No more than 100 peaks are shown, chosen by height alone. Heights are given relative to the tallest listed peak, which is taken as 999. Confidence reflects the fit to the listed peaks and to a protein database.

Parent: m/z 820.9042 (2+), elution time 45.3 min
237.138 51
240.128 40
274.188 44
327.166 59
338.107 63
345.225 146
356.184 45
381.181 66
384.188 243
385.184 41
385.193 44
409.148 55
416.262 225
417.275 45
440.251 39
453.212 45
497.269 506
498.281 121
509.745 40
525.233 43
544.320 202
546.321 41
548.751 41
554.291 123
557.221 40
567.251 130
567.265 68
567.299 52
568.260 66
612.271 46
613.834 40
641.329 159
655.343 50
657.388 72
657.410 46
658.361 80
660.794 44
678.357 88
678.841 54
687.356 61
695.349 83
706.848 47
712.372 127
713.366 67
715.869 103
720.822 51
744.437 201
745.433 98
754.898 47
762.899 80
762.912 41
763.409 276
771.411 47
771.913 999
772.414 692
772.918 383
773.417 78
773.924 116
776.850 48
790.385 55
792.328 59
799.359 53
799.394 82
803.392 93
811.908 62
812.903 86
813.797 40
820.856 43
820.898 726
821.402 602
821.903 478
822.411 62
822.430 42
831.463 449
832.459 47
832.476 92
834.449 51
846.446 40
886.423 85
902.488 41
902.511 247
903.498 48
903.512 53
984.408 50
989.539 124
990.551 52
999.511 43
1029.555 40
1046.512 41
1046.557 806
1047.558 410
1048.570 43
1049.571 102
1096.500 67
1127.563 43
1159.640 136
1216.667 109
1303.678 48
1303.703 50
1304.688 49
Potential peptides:
1) LGS[+79.9663]SGLGSASSIQAAVR [moderate, 80%]
2) LGSS[+79.9663]GLGSASSIQAAVR [very weak, 15%]
The peaks do not settle the modification site.
Precursor neutral mass: 1639.794 Da
Assignments for the leading candidate: 274.19 [y2]; 327.17 [b4-H3PO4]; 338.11 [b3]; 345.23 [y3]; 384.19 [b5-H3PO4]; 385.19 [b5-H3PO4 iso1]; 416.26 [y4]; 497.27 [b6-H3PO4]; 544.32 [y5]; 554.29 [b7-H3PO4]; 641.33 [b8-H3PO4]; 657.41 [y6]; 712.37 [b9-H3PO4]; 744.44 [y7]; 745.43 [y7 iso1]; 771.91 [prec-H3PO4++]; 772.41 [prec-H3PO4++ iso1]; 772.92 [prec-H3PO4++ iso2]; 773.42 [prec-H3PO4++ iso3]; 792.33 [b9-H2O]; 799.39 [b10-H3PO4]; 811.91 [prec-H2O++]; 831.46 [y8]; 832.46 [y8 iso1]; 886.42 [b11-H3PO4]; 902.51 [y9]; 903.51 [y9 iso1]; 984.41 [b11]; 989.54 [y10]; 990.55 [y10 iso1]; 999.51 [b12-H3PO4]; 1046.56 [y11]; 1047.56 [y11 iso1]; 1048.57 [y11 iso2]; 1127.56 [b13-H3PO4]; 1159.64 [y12]; 1216.67 [y13]; 1303.70 [y14]

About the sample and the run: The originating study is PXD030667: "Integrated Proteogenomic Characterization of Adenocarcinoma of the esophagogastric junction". Organism: Homo sapiens. Proteolysis: trypsin. MS used: autoflex.